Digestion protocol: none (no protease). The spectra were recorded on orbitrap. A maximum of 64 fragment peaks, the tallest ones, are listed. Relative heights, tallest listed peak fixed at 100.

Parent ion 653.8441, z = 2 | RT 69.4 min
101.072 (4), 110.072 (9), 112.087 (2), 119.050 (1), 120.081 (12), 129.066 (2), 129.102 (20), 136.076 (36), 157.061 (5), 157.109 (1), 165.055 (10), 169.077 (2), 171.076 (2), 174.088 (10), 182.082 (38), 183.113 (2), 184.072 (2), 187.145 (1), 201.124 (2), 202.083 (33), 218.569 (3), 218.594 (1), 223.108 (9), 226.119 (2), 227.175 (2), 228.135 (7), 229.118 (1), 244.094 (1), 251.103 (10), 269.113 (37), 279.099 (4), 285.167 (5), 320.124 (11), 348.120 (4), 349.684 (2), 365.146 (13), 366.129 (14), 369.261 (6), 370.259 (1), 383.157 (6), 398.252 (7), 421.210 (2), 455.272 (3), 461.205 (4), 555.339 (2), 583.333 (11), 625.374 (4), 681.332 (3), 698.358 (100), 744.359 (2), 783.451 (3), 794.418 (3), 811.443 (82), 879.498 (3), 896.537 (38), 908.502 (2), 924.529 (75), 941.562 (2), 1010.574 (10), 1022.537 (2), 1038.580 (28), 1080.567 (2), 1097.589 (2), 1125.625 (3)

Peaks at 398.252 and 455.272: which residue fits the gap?
The distance between the peaks is 57.020, which fits the residue mass of glycine (G), 57.021.

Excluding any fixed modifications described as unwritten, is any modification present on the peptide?
None to report.

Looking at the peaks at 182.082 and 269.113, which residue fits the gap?
Gap of 87.031 observed, consistent with residue mass 87.032 for serine (S).

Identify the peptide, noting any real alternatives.
RQLGQDLLNSY
Confidence: confident

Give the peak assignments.
Imm-Q: 101.072
Imm-R-NH3: 112.087
Imm-Y: 136.076
internal-NS-CO: 174.088
y_1: 182.082
internal-NS-H2O: 184.072
internal-DL-CO: 201.124
internal-NS: 202.083
internal-LL: 227.175
internal-LN: 228.135
internal-DL: 229.118
internal-QD: 244.094
y_2-H2O: 251.103
y_2: 269.113
b_2: 285.167
b_6 2+: 349.684
y_3-H2O: 365.146
y_3-NH3: 366.129
a_3: 370.259
y_3: 383.157
b_3: 398.252
b_4: 455.272
a_5: 555.339
b_5: 583.333
b_6-NH3: 681.332
b_6: 698.358
a_7: 783.451
b_7-NH3: 794.418
b_7: 811.443
a_8: 896.537
b_8: 924.529
a_9: 1010.574
b_9: 1038.580

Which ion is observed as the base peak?
The signal at m/z 698.358 is annotated b_6: the first 6 residues (RQLGQD), charge 1+.

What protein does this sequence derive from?
Heat shock 70 kDa protein 4L (HSPA4L, O95757), residues 590 to 600.

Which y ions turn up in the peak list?
y1, y2 and y3.

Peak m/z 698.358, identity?
m/z 698.358 is due to b_6, that is, the first 6 residues (RQLGQD), charge 1+.